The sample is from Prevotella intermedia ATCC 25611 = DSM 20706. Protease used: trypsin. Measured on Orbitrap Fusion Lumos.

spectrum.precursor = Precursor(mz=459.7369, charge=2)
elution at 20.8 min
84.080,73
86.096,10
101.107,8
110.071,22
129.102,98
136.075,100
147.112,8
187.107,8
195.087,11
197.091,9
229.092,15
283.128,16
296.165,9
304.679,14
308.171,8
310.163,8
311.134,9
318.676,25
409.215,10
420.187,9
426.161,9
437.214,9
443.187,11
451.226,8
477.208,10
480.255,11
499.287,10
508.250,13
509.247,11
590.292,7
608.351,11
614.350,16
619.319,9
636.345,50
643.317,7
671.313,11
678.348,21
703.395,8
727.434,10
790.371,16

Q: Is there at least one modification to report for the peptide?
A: No, there is none to report.

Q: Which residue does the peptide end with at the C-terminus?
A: Threonine (T)

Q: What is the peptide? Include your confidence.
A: KAEIGHYT [almost certain, 99%]

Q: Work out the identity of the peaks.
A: {"imm(K-NH3)": 84.080, "imm(L/I)": 86.096, "a1": 101.107, "imm(H)": 110.071, "imm(Y)": 136.075, "GH internal": 195.087, "y2": 283.128, "IGH internal": 308.171, "b6-NH3^2": 310.163, "b6^2": 318.676, "y3": 420.187, "EIGH internal": 437.214, "precursor-NH3^2": 451.226, "y4": 477.208, "b5": 499.287, "y5": 590.292, "a6": 608.351, "b6-NH3": 619.319, "b6": 636.345, "y7": 790.371}

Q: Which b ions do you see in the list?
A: b5 and b6.

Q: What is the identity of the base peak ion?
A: That's imm(Y) at m/z 136.075, in other words the immonium ion of tyrosine.

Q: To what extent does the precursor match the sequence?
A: We calculate m/z 459.7376, so the error is -1.6 ppm.